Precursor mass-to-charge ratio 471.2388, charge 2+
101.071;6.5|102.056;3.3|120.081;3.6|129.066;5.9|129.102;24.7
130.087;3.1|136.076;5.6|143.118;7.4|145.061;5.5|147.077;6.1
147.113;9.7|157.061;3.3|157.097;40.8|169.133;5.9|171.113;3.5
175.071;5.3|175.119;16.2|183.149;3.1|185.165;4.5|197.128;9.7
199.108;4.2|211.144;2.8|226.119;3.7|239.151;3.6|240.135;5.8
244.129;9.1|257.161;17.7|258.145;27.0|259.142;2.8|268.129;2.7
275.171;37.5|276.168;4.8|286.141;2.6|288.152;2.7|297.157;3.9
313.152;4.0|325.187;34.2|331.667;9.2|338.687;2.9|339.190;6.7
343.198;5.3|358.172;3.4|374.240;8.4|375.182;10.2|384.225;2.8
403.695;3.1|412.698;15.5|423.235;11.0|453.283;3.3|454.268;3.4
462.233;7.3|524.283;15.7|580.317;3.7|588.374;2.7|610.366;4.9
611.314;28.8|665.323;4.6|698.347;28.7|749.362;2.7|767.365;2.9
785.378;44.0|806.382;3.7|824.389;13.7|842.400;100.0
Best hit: VGSSSTFTR
Confidence: 99%
PTMs: none | Molecular formula: C39H64N12O15 | Intensity explained: 58% | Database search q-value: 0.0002 | Stretches of unproven order: none
Peak assignments:
- 842.400: y8
- 785.378: y7
- 157.097: b2
- 611.314: y5
- 698.347: y6
- 129.102: a2
- 175.119: y1
- 524.283: y4
- 412.698: y8-H2O(2+)
- 824.389: y8-H2O
- 423.235: y3
- 244.129: b3
- 462.233: precursor-H2O(2+)
- 147.077: int(SS-CO)
- 145.061: int(GS)
- 175.071: int(SS)
- 276.168: y2
- 313.152: b4-H2O
- 297.157: y5-H2O(2+)
- 226.119: b3-H2O
- 120.081: immonium F
- 157.061: int(SS-H2O)
- 259.142: y2-NH3

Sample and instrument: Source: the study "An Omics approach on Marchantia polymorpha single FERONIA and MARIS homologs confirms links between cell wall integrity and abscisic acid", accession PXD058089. The sample was taken from Marchantia polymorpha. The sample: run type: fraction series; material: thallus with rhizoids; pooled conditions: Tak-1, Tak-2, Mpfer-1, Mpmri-1; extract: strong cation exchange fractionation; fraction: SCX fraction 6. Enzyme used for proteolysis: trypsin. MS2 spectra: HCD, acquired on Q Exactive Plus.